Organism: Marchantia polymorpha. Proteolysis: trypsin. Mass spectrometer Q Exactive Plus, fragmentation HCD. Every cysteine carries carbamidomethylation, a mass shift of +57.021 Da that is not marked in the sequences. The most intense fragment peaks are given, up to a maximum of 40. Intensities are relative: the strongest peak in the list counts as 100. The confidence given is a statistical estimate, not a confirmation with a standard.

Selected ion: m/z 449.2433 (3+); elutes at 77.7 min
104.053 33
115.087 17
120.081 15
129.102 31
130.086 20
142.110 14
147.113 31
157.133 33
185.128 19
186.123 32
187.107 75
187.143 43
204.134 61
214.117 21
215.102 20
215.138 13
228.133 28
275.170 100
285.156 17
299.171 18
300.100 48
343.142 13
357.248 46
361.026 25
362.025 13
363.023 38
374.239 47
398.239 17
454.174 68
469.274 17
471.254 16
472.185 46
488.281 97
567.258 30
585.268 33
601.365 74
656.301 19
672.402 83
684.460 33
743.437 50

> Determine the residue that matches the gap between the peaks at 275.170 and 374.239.
With a residue mass of 99.068, valine (V) matches the gap of 99.069.

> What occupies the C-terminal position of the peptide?
Lysine [K].

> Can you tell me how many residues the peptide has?
Its length is 14 residues.

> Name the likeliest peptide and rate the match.
1. EGMATLAALNVAGK (prob. 99%)

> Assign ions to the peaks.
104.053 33 immonium M
115.087 17 none
120.081 15 none
129.102 31 y1-H2O
130.086 20 y1-NH3
142.110 14 none
147.113 31 y1
157.133 33 internal LA-CO
185.128 19 internal LA
186.123 32 y2-H2O
187.107 75 y2-NH3
187.143 43 internal TL-CO
204.134 61 y2
214.117 21 internal NV
215.102 20 none
215.138 13 internal TL
228.133 28 internal LN
275.170 100 y3
285.156 17 internal NVA
299.171 18 internal ALN
300.100 48 b3-H2O
343.142 13 none
357.248 46 none
361.026 25 none
362.025 13 none
363.023 38 none
374.239 47 y4
398.239 17 internal ALNV
454.174 68 none
469.274 17 none
471.254 16 y5-NH3
472.185 46 b5-H2O
488.281 97 y5
567.258 30 none
585.268 33 b6-H2O
601.365 74 y6
656.301 19 b7-H2O
672.402 83 y7
684.460 33 none
743.437 50 y8

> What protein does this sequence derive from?
glycerate dehydrogenase (AXG93_3384s1960, A0A176WGK2), residues 403 to 416.